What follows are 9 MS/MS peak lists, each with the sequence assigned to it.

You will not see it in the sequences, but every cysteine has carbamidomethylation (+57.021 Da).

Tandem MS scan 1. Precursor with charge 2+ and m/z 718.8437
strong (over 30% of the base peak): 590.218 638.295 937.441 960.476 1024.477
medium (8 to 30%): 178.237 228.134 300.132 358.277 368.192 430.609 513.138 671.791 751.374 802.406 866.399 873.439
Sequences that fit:
* GGLNASADITQM(ox)SR (prob. 0.90)
Chemical formula: C56H97N19O23S | Theoretical neutral mass: 1435.6725 Da | Source protein: ABC-type xenobiotic transporter (LOC113497169, A0A7E5VW85)
Assigned peaks: y5+ 638.295, y6+ 751.374, y7+ 866.399, y8+ 937.441, y9+ 1024.477, b3+ 228.134, y7-CH4SO+ 802.406, y8-CH4SO+ 873.439, y9-CH4SO+ 960.476

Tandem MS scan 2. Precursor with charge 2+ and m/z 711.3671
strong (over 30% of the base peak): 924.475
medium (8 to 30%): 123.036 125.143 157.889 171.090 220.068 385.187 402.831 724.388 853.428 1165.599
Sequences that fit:
* GAGAGALAEHNAGVAR (prob. 0.90)
Chemical formula: C58H96N22O20 | Theoretical neutral mass: 1420.7171 Da | Source protein: GATOR2 complex protein WDR24 (LOC113502209, A0A7E5WFI7)
Assigned peaks: y7+ 724.388, y8+ 853.428, y9+ 924.475, y12+ 1165.599, b6+ 385.187

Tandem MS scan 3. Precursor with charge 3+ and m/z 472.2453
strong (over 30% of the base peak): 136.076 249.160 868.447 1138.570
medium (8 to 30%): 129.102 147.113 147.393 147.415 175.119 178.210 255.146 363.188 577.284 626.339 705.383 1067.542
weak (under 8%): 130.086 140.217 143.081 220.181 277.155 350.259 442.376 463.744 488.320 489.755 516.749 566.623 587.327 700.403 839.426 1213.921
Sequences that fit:
* YIAAQYKVDSEK (prob. 0.99)
Chemical formula: C64H99N15O21 | Theoretical neutral mass: 1413.7140 Da | Source protein: Histone H1C-like (LOC113507344, A0A7E5X0Q8)
Assigned peaks: y1+ 147.113, y3+ 363.188, y5+ 577.284, y6+ 705.383, y7+ 868.447, y9+ 1067.542, y10+ 1138.570, y11++ 626.339, b2+ 277.155, y1-H2O+ 129.102, y1-NH3+ 130.086, y8-H2O++ 489.755, a2+ 249.160, internal AA 143.081, imm Y 136.076

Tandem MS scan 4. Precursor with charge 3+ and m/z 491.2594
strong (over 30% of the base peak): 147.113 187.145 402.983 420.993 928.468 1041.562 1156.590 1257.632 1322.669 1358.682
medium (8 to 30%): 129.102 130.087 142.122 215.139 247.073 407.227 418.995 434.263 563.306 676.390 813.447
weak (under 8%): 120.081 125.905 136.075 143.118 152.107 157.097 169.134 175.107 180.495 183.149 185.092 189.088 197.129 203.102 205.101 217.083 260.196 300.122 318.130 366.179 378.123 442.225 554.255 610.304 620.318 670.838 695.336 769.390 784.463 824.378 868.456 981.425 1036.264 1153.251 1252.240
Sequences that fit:
* LTTDLDHIESSIK (prob. 0.99)
Chemical formula: C63H106N16O24 | Theoretical neutral mass: 1470.7566 Da | Source protein: procollagen-proline 4-dioxygenase (LOC113497383, A0A7E5VX81)
Assigned peaks: y1+ 147.113, y2+ 260.196, y4+ 434.263, y5+ 563.306, y6+ 676.390, y7+ 813.447, y7++ 407.227, y8+ 928.468, y9+ 1041.562, y10+ 1156.590, y11+ 1257.632, y12+ 1358.682, b2+ 215.139, y1-H2O+ 129.102, y1-NH3+ 130.087, y11-H2O++ 620.318, y12-H2O++ 670.838, b2-H2O+ 197.129, a2+ 187.145, internal TT-CO 175.107, internal TT-H2O 185.092, internal TD-CO 189.088, internal TT 203.102, internal TD 217.083, internal TTD 318.130, internal LDH 366.179

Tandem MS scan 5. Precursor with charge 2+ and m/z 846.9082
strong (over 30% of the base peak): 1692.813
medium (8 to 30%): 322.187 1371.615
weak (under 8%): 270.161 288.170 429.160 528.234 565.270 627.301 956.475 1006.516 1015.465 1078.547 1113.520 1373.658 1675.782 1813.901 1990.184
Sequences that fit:
* SQNERDWVLQDFR (prob. 0.90)
Chemical formula: C73H109N23O24 | Theoretical neutral mass: 1691.8016 Da
Assigned peaks: y2+ 322.187, y4+ 565.270, y8+ 1078.547, b8+ 1015.465, b11+ 1371.615, precursor+ 1692.813

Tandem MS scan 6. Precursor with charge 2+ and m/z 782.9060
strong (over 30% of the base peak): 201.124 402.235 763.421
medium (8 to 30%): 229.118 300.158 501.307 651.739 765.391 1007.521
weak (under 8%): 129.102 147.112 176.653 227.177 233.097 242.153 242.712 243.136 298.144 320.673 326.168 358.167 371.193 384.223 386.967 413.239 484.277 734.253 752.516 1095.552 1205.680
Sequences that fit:
* DLMTNNIYVVPGTK (prob. 0.90)
Chemical formula: C69H113N17O22S | Theoretical neutral mass: 1563.7967 Da | Source protein: tRNA-5-taurinomethyluridine 2-sulfurtransferase (LOC113496113, A0A7E5VSA3)
Assigned peaks: y1+ 147.112, y4+ 402.235, y5+ 501.307, y7+ 763.421, b2+ 229.118, y1-H2O+ 129.102, y4-H2O+ 384.223, y5-NH3+ 484.277, a2+ 201.124, internal MT 233.097

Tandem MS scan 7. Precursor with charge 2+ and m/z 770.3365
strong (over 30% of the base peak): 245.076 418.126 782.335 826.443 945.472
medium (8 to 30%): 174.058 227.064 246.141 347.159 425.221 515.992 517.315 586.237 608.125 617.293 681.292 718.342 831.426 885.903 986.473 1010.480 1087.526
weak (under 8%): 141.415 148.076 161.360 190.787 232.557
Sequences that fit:
* (ac)-MEDLNLTETEM(ox)R (prob. 0.90)
Chemical formula: C61H102N16O26S2 | Theoretical neutral mass: 1538.6593 Da
Assigned peaks: y5+ 681.292, y6+ 782.335, b1+ 174.058, b3+ 418.126, y5-CH4SO+ 617.293, y6-CH4SO+ 718.342, y7-CH4SO+ 831.426

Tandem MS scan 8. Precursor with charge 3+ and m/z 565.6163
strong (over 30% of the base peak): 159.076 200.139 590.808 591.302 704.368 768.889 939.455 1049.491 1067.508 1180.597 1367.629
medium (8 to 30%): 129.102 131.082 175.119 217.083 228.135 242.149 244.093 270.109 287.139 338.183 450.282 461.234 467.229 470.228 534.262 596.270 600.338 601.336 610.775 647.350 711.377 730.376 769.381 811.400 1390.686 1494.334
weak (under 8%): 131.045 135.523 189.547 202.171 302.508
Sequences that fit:
* ASENIIQQSKEEYR (prob. 0.99)
Chemical formula: C71H115N21O27 | Theoretical neutral mass: 1693.8271 Da | Source protein: Polypeptide N-acetylgalactosaminyltransferase (LOC113507745, A0A7E5X012)
Assigned peaks: y1+ 175.119, y2+ 338.183, y3+ 467.229, y4+ 596.270, y6+ 811.400, y7+ 939.455, y7++ 470.228, y8+ 1067.508, y8++ 534.262, y9+ 1180.597, y9++ 590.808, y10++ 647.350, y11++ 704.368, y12++ 768.889, b2+ 159.076, y8-H2O+ 1049.491, y11-NH3+ 1390.686, b3-H2O+ 270.109, a2+ 131.082, internal NI-CO 200.139, internal SE 217.083, internal NI 228.135, internal IQ 242.149, internal EN 244.093

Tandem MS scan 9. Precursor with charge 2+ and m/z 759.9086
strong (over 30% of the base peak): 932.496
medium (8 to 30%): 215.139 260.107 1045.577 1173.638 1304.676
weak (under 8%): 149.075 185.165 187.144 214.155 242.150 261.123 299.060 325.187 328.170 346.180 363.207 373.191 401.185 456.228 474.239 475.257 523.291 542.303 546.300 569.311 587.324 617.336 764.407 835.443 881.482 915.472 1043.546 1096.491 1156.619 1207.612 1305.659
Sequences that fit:
* TLMQLPAFAASVNR (prob. 0.99)
Chemical formula: C67H111N19O19S | Theoretical neutral mass: 1517.8024 Da | Source protein: Fatty acid synthase (LOC113498344, A0A7E5W0P0)
Assigned peaks: y4+ 475.257, y5+ 546.300, y6+ 617.336, y7+ 764.407, y8+ 835.443, y9+ 932.496, y10+ 1045.577, y10++ 523.291, y11+ 1173.638, y12+ 1304.676, b2+ 215.139, b3+ 346.180, b4+ 474.239, b5+ 587.324, y9-NH3+ 915.472, y11-NH3+ 1156.619, b3-H2O+ 328.170, b4-H2O+ 456.228, b5-H2O+ 569.311, a2+ 187.144, internal QL-CO 214.155, internal QL 242.150, internal MQ 260.107, internal LMQ 373.191

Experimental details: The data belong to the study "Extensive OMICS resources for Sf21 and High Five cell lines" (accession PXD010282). The study's record names Spodoptera frugiperda and Trichoplusia ni. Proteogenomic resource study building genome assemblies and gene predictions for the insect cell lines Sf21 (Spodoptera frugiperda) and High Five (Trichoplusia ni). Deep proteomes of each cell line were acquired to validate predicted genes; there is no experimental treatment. The digest was prepared with trypsin. Peaks come from MaxQuant's processed lists, in which most multiply charged fragments are given as 1+.